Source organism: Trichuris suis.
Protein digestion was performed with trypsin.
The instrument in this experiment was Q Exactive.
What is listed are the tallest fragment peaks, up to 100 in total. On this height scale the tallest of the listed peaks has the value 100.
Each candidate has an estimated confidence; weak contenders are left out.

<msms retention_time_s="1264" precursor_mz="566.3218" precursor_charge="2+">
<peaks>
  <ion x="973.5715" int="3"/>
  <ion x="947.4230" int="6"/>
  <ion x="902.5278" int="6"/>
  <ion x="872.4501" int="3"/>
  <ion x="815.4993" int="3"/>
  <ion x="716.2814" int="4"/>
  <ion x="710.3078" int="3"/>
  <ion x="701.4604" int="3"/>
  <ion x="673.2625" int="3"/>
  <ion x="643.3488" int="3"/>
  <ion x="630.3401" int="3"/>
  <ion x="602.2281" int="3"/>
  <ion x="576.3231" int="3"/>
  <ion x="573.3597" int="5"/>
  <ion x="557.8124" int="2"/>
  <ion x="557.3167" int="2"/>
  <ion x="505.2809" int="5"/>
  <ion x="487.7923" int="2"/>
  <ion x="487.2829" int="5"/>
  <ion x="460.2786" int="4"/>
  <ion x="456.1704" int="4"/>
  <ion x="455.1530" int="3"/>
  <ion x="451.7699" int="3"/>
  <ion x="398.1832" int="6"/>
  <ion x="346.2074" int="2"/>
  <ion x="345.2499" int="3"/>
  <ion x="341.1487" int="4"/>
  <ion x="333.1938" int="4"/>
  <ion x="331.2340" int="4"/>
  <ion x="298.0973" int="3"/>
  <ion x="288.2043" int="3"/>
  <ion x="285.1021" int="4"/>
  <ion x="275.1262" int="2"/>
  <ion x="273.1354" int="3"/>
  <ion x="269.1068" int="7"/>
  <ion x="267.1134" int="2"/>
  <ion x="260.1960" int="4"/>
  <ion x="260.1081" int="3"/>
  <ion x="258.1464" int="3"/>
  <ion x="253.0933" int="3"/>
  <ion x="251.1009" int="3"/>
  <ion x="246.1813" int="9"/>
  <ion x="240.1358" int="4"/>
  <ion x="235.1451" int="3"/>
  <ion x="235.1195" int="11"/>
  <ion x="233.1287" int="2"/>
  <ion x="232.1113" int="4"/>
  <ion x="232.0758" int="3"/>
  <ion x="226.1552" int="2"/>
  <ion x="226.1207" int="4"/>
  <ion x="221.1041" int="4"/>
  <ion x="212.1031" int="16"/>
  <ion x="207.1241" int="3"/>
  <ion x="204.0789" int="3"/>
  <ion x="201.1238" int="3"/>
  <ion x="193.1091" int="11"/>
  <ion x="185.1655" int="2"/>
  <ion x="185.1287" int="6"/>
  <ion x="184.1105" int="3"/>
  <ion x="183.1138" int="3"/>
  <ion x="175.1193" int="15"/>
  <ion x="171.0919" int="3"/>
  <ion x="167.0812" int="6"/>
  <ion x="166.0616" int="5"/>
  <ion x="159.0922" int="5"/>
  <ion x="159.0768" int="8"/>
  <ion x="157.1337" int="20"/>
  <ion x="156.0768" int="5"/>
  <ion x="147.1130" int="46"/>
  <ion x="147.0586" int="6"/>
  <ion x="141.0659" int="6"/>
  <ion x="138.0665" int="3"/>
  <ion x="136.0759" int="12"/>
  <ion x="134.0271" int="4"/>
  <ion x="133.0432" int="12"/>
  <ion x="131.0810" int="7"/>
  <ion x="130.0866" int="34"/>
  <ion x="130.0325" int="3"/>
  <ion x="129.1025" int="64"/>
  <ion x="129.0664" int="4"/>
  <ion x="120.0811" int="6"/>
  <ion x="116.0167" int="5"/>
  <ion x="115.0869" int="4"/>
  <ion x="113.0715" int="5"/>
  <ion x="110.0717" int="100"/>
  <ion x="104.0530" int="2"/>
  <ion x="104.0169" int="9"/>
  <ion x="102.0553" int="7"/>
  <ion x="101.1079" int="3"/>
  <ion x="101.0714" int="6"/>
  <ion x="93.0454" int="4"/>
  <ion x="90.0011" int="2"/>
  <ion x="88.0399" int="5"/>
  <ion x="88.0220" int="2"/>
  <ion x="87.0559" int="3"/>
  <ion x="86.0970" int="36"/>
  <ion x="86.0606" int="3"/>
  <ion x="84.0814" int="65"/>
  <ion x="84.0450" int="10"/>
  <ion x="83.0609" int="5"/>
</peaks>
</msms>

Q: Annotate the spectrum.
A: 147.1130 (y1), 260.1960 (y2), 331.2340 (y3), 460.2786 (y4), 573.3597 (y5), 701.4604 (y6), 815.4993 (y7), 902.5278 (y8), 451.7699 (y8 2+), 973.5715 (y9), 487.2829 (y9 2+), 159.0768 (b2), 872.4501 (b9), 129.1025 (y1-H2O), 130.0866 (y1-NH3), 141.0659 (b2-H2O), 212.1031 (b3-H2O), 131.0810 (a2), 557.3167 (precursor-H2O 2+), 557.8124 (precursor-NH3 2+), 84.0450 (imm E-H2O), 84.0814 (imm K-NH3), 86.0970 (imm L/I), 87.0559 (imm N), 101.1079 (imm K), 102.0553 (imm E)

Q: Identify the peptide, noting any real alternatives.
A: GTASNKIEALK (confidence 99%)

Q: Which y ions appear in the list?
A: y1, y2, y3, y4, y5, y6, y7, y8 and y9.